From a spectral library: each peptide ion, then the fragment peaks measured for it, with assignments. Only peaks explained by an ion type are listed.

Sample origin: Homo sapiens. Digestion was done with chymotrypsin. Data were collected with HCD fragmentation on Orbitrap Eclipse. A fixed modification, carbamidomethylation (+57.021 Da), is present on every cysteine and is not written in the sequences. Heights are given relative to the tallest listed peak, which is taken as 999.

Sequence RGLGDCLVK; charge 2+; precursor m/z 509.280
129.102=420 <y1-H2O> | 130.086=243 <y1-NH3> | 133.042=77 <immonium C(cam)> | 147.112=443 <y1> | 228.170=43 <y2-H2O> | 246.127=26 <int CL-CO> | 246.181=228 <y2> | 250.134=32 <b5++> |
274.122=35 <int CL> | 327.214=36 <b3> | 330.150=86 <b6++> | 359.266=29 <y3> | 384.233=30 <b4> | 386.695=22 <b7++> | 482.233=71 <b5-NH3> | 499.263=518 <b5> |
519.296=111 <y4> | 631.300=54 <a6> | 642.268=66 <b6-NH3> | 659.294=999 <b6> | 744.383=637 <a7> | 755.350=53 <b7-NH3> | 772.377=937 <b7> | 843.451=560 <a8> |
854.413=38 <b8-NH3> | 861.452=44 <y8> | 871.445=457 <b8>
Probability correct: 99%

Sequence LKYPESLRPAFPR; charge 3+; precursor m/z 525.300
120.080=147 <immonium F> | 136.075=102 <immonium Y> | 201.123=50 <int SL> | 242.186=116 <b2> | 255.145=31 <y2-NH3> | 405.250=89 <b3> | 472.276=82 <y8++> | 536.800=40 <y9++> |
576.814=51 <y10-NH3++> | 583.319=31 <int PESLR> | 585.325=809 <y10++> | 587.329=78 <y5> | 658.347=60 <y11-NH3++> | 666.856=999 <y11++> | 730.905=140 <y12++> | 743.429=253 <y6> |
814.441=33 <b7-NH3> | 926.522=38 <y8-NH3> | 1055.565=40 <y9-NH3>
Probability correct: 99%

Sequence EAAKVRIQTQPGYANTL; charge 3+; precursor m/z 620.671
132.102=186 <y1> | 136.075=513 <immonium Y> | 155.081=292 <int PG> | 173.092=199 <a2> | 186.087=151 <int AN> | 188.102=140 <int NT-CO> | 198.087=147 <int NT-H2O> | 201.087=177 <b2> |
215.139=245 <y2-H2O> | 216.097=482 <int NT> | 226.119=134 <int QP> | 233.149=428 <y2> | 318.145=298 <int PGY> | 329.182=246 <y3-H2O> | 330.167=186 <y3-NH3> | 389.182=267 <int PGYA> |
400.218=126 <b4> | 499.294=139 <int RIQT> | 503.224=377 <int PGYAN> | 554.316=386 <b10-H2O++> | 563.322=416 <b10++> | 614.990=100 <p-NH3+++> | 631.354=357 <b12-H2O++> | 640.359=651 <b12++> |
712.886=206 <b13-H2O++> | 717.351=151 <y7-H2O> | 721.892=457 <b13++> | 748.410=170 <b14-H2O++> | 757.411=268 <b14++> | 805.921=106 <b15-NH3++> | 896.539=108 <b8> | 1097.638=179 <a10> |
1107.621=223 <b10-H2O> | 1125.636=999 <b10> | 1279.714=195 <b12>
Probability correct: 99%